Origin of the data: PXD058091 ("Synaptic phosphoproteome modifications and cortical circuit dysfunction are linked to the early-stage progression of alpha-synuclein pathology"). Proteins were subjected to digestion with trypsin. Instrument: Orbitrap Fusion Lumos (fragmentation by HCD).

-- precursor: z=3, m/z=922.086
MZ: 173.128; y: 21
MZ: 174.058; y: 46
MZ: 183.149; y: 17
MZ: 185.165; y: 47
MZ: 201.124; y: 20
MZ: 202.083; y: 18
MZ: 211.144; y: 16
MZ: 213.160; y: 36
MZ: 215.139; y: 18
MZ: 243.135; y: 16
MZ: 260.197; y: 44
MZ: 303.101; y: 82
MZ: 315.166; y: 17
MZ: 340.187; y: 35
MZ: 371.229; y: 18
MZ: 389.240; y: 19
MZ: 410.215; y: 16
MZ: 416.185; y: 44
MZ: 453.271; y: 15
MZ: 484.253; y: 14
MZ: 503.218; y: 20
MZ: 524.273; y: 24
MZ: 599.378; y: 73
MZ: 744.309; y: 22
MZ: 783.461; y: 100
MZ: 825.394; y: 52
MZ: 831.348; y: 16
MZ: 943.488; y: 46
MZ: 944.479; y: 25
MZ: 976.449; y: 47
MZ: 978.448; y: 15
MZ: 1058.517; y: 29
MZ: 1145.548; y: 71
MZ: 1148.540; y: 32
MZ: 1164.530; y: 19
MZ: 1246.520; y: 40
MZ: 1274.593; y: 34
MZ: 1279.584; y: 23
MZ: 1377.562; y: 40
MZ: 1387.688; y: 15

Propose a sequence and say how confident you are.
[Acetyl]-MELSPRS[Phospho]PPEMLESDC[Carbamidomethyl]PSPLELK - highly likely; [Acetyl]-MELS[Phospho]PRSPPEMLESDC[Carbamidomethyl]PSPLELK - less likely
The fragments leave the site open.

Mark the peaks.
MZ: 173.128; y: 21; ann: int LS-28
MZ: 174.058; y: 46; ann: b1
MZ: 183.149; y: 17; ann: int PL-28
MZ: 185.165; y: 47; ann: n/a
MZ: 201.124; y: 20; ann: int LS
MZ: 202.083; y: 18; ann: n/a
MZ: 211.144; y: 16; ann: int PL
MZ: 213.160; y: 36; ann: n/a
MZ: 215.139; y: 18; ann: int EL-28
MZ: 243.135; y: 16; ann: int EL
MZ: 260.197; y: 44; ann: y2
MZ: 303.101; y: 82; ann: b2
MZ: 315.166; y: 17; ann: n/a
MZ: 340.187; y: 35; ann: int PLE
MZ: 371.229; y: 18; ann: y3-18
MZ: 389.240; y: 19; ann: y3
MZ: 410.215; y: 16; ann: n/a
MZ: 416.185; y: 44; ann: b3
MZ: 453.271; y: 15; ann: int PLEL
MZ: 484.253; y: 14; ann: n/a
MZ: 503.218; y: 20; ann: b4
MZ: 524.273; y: 24; ann: int PSPLE
MZ: 599.378; y: 73; ann: y5
MZ: 744.309; y: 22; ann: int PRS[Phospho]PPE
MZ: 783.461; y: 100; ann: y7
MZ: 825.394; y: 52; ann: b7-98
MZ: 831.348; y: 16; ann: n/a
MZ: 943.488; y: 46; ann: y8
MZ: 944.479; y: 25; ann: n/a
MZ: 976.449; y: 47; ann: n/a
MZ: 978.448; y: 15; ann: n/a
MZ: 1058.517; y: 29; ann: y9
MZ: 1145.548; y: 71; ann: y10
MZ: 1148.540; y: 32; ann: b10-98
MZ: 1164.530; y: 19; ann: n/a
MZ: 1246.520; y: 40; ann: b10
MZ: 1274.593; y: 34; ann: y11
MZ: 1279.584; y: 23; ann: b11-98
MZ: 1377.562; y: 40; ann: b11
MZ: 1387.688; y: 15; ann: y12